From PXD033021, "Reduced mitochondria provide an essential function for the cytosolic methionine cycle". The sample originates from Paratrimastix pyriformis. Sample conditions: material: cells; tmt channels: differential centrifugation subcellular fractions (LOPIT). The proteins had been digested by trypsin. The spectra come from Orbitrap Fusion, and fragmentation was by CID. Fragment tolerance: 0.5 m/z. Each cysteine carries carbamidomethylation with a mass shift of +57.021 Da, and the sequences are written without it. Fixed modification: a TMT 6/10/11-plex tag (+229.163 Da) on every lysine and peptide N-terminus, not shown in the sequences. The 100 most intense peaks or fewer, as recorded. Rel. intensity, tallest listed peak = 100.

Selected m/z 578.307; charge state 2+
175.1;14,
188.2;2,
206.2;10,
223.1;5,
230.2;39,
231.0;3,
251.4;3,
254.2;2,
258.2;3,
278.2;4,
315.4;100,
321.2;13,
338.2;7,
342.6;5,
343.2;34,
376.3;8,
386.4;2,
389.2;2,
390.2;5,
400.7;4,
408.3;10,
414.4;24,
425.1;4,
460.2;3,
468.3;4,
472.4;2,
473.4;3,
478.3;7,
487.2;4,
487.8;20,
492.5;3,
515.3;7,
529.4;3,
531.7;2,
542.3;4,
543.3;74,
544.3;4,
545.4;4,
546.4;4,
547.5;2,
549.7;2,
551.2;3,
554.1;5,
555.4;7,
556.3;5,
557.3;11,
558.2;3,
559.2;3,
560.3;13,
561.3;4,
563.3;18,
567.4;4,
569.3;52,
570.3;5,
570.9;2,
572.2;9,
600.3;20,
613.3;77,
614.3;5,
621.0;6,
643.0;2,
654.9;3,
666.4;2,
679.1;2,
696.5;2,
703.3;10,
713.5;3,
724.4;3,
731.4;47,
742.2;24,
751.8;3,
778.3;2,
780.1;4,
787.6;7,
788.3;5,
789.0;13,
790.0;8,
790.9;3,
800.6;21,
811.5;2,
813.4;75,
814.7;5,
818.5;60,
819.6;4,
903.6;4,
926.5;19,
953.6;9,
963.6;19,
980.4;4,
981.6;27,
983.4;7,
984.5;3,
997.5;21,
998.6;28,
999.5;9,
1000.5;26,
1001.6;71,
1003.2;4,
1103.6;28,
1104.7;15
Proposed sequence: LAEGMSYR, probability 0.99
Modified residues: only the fixed ones | Molecular formula: C47[13C]4H83N12[15N]O15S | Backbone bonds with an ion: 7 of 7 | Source protein: 40S ribosomal protein S27 (PAPYR_833, A0ABQ8UUK6) | Protein positions: 77-84 | Order taken from the database: none
Peak identities: 175.1 = y1 | 315.4 = a1 | 321.2 = y2-NH3 | 338.2 = y2 | 343.2 = b1 | 386.4 = a2 | 414.4 = b2 | 425.1 = y3 | 515.3 = a3 | 543.3 = b3 | 544.3 = b3 13C | 569.3 = parent-H2O++ | 600.3 = b4 | 613.3 = y5 | 614.3 = y5 13C | 731.4 = b5 | 742.2 = y6 | 813.4 = y7 | 818.5 = b6 | 819.6 = b6 13C | 981.6 = b7